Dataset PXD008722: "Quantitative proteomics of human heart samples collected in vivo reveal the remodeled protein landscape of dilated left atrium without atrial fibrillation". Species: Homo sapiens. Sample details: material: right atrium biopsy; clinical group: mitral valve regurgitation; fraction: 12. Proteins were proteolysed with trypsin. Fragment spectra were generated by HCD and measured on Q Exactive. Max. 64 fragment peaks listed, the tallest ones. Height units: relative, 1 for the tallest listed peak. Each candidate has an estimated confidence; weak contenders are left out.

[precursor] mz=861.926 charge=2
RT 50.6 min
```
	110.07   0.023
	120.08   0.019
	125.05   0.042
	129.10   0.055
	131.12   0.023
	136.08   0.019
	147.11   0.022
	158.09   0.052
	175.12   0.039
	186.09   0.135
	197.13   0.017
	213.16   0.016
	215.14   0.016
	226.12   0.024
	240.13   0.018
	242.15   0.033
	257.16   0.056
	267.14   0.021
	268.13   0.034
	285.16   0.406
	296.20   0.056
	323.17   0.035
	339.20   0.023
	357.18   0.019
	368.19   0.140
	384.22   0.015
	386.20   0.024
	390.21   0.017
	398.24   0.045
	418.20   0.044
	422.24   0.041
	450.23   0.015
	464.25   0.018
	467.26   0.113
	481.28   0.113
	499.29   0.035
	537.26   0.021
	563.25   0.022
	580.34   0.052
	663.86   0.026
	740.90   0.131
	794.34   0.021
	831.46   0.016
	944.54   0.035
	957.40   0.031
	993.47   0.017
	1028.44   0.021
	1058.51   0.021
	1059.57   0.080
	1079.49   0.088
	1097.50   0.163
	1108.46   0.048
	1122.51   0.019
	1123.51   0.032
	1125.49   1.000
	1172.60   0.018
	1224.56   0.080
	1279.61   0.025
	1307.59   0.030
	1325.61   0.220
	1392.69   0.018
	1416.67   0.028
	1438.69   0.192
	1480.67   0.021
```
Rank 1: NAVITVPAYFNDS(fo)QR - strong
Mods: formylation on S13
Molecular formula: C76H115N21O25
Calculated monoisotopic mass: 1721.8373 Da
Bond coverage: 10 of 14
Fragment assignments:
y9	1125.49
b3	285.16
y11	1325.61
y12	1438.69
b2	186.09
b5-H2O	481.28
y10	1224.56
a3	257.16
b6-H2O	580.34
a2	158.09
y9-NH3	1108.46
b4	398.24
y3	418.20
y1	175.12
b5	499.29
b3-NH3	268.13
y7	957.40
y11-H2O	1307.59
y9 2+	563.25
b3-H2O	267.14
y8	1028.44
y6	794.34
imm F	120.08
imm Y	136.08
b11-H2O	1172.60
VP internal	197.13
VI internal	213.16
IT internal	215.14